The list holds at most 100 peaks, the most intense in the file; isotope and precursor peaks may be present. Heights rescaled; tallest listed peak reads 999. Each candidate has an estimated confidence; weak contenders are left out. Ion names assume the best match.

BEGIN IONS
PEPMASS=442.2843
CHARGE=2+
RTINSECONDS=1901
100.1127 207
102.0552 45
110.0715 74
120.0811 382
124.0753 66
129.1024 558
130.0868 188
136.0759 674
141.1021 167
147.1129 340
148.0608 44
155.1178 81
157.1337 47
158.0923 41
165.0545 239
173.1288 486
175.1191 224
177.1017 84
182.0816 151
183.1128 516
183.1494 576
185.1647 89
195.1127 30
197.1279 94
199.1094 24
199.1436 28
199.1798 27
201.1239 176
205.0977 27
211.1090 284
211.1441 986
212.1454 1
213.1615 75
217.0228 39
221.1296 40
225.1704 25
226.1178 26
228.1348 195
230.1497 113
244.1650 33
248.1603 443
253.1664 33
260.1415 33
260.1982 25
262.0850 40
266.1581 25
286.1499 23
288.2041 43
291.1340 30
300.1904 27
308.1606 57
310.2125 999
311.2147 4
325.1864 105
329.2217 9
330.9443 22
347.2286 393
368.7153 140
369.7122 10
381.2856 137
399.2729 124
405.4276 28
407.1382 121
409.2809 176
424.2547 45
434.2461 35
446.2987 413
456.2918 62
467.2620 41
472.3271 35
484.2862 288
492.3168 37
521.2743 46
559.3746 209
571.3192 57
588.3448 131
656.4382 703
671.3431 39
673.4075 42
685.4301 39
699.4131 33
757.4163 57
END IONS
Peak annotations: 147.1129 = y1 +K; 248.1603 = y2 +T; 347.2286 = y3 +V; 446.2987 = y4 +V; 559.3746 = y5 +L; 656.4382 = y6 +P; 228.1348 = b2 +IN; 325.1864 = b3 +P; 129.1024 = y1-H2O; 130.0868 = y1-NH3; 230.1497 = y2-H2O; 329.2217 = y3-H2O; 211.1090 = b2-NH3; 308.1606 = b3-NH3; 300.1904 = internal VVT; 310.2125 = internal PLV; 409.2809 = internal PLVV; 424.2547 = internal NPLV; 311.2147 = internal PLV isotope
Top candidate: INPLVVTK
Confidence: 99%
Elemental formula: C41H74N10O11
Calculated monoisotopic mass: 882.5539 Da
Error: +0.2 ppm
Backbone bonds with an ion: 6 of 7
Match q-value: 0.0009
From protein: ATP-citrate synthase (Acly, Q91V92)
Position in protein: 202-209
Residues the ladder does not order: I1-N2

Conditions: Species: Mus musculus. Protease: trypsin. Analysis was carried out on Q Exactive HF.